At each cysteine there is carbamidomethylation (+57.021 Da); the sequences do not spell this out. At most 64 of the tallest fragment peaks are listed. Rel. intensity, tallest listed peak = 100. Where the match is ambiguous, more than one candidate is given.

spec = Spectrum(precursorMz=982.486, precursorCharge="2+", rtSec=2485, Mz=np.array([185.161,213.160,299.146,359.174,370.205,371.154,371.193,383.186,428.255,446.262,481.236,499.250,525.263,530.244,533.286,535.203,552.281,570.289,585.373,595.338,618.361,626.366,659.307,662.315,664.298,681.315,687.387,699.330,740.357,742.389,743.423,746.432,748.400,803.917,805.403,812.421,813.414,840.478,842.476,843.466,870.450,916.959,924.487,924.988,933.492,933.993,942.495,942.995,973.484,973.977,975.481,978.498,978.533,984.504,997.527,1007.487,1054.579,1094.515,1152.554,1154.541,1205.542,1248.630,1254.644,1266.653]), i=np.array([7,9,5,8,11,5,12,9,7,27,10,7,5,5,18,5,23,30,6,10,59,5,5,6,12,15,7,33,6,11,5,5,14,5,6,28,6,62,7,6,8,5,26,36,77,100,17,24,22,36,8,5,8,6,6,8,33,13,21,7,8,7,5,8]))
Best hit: ELQQAELPNRS[+79.9663]PGFGIK [99%]
Mods: phosphorylation on S11
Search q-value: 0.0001
Protein: Pre-mRNA-processing factor 40 homolog B (PRPF40B, Q6NWY9)
Protein's organism: Homo sapiens
Order not shown by the fragments: E1-Q3, P8-S11, P12-K17
Ions assigned:
359.174 → PGFG internal
371.193 → b3+
481.236 → b4-H2O+
499.250 → b4+
535.203 → PNRS[+79.9663] internal
552.281 → b5-H2O+
570.289 → b5+
618.361 → y6+
681.315 → b6-H2O+
687.387 → y7-H3PO4+
699.330 → b6+
748.400 → y14-H3PO4++
812.421 → b7+
933.492 → precursor-H3PO4++
933.993 → precursor-H3PO4++ iso1
973.484 → precursor-H2O++
973.977 → precursor-NH3++
1054.579 → y10-H3PO4+
1152.554 → y10+
1248.630 → b11-H3PO4+

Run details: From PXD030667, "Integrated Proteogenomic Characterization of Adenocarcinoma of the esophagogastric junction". Taxonomy: Homo sapiens. Proteins were proteolysed with trypsin. Instrument for these spectra: autoflex.